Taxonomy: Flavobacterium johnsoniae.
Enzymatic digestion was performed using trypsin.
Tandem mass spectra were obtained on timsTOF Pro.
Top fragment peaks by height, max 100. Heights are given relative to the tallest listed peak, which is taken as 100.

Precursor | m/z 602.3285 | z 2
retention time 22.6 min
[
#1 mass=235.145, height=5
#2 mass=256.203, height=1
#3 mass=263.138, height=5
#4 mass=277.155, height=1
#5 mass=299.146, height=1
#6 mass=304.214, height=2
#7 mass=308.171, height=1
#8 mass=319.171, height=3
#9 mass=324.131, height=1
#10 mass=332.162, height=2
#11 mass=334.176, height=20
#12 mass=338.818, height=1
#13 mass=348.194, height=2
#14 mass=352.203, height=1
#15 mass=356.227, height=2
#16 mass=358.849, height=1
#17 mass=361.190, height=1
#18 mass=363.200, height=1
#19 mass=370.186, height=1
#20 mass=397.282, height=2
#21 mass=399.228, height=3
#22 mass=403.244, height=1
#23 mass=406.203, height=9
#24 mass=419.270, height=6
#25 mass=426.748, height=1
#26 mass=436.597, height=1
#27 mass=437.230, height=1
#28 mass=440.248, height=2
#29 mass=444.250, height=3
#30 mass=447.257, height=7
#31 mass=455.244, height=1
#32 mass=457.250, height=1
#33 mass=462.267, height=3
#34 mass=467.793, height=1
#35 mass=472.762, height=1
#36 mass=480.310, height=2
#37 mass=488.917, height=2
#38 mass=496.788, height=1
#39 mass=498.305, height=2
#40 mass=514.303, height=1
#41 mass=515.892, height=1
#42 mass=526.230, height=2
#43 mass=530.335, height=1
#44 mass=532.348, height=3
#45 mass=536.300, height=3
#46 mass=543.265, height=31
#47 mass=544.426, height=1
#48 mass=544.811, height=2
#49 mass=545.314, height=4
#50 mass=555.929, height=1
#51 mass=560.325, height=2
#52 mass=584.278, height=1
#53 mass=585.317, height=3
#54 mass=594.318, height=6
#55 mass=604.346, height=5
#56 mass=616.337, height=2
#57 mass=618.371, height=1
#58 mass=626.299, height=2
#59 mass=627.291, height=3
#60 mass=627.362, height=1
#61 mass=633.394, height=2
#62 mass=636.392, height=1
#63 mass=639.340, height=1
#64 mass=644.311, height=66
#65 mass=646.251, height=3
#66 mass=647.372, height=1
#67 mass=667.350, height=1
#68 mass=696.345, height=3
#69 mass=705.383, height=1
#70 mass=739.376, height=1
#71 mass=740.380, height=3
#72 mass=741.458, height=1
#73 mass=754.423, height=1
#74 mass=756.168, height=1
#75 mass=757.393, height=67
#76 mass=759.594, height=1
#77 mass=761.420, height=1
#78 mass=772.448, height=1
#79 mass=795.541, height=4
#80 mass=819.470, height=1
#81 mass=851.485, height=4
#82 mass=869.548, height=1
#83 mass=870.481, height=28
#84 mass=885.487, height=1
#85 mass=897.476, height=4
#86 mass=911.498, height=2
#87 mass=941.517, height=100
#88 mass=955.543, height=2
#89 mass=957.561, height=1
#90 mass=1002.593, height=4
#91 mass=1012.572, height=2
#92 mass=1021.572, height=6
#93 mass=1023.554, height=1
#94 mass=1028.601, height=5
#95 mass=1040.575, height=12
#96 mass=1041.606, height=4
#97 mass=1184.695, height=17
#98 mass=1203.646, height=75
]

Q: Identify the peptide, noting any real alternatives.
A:
1) YVALLTHSGSR (confidence 99%)

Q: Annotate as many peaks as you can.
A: y3 +GSR (319.171); y4 +S (406.203); y5 +H (543.265); y6 +T (644.311); y7 +L (757.393); y8 +L (870.481); y9 +A (941.517); y10 +V (1040.575); b2 +YV (263.138); b3 +A (334.176); b4 +L (447.257); b8 (885.487); y5-NH3 (526.230); y6-H2O (626.299); y6-NH3 (627.291); y7-H2O (739.376); y7-NH3 (740.380); y10-NH3 (1023.554); a2 (235.145); parent (1203.646); internal-VALL (397.282)

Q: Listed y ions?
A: y3, y4, y5, y6, y7, y8, y9 and y10.